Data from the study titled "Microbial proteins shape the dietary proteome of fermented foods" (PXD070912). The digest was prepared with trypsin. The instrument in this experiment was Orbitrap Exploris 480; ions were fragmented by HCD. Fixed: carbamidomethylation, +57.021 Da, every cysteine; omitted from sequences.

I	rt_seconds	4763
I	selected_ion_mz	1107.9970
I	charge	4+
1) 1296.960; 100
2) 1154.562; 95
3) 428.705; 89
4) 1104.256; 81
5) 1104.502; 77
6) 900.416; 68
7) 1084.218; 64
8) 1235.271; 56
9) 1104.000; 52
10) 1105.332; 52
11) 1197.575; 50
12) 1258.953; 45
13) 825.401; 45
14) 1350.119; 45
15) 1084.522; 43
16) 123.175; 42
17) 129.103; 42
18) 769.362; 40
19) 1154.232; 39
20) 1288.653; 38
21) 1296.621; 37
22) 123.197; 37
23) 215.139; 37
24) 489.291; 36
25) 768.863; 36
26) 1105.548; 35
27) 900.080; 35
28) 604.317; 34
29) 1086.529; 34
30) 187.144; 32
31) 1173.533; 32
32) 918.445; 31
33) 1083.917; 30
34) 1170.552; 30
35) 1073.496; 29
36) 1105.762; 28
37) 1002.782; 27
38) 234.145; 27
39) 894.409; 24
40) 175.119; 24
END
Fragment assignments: y1 at 175.119, y4 at 489.291, y5 at 604.317, y7²⁺ at 428.705, y9 at 1084.522, y24³⁺ at 900.080, y24³⁺ iso1 at 900.416
Possible sequences:
1. VSDDEFNNYKLVFCPQQAEDDKCGDIGISIDHDDGTRR | 0.60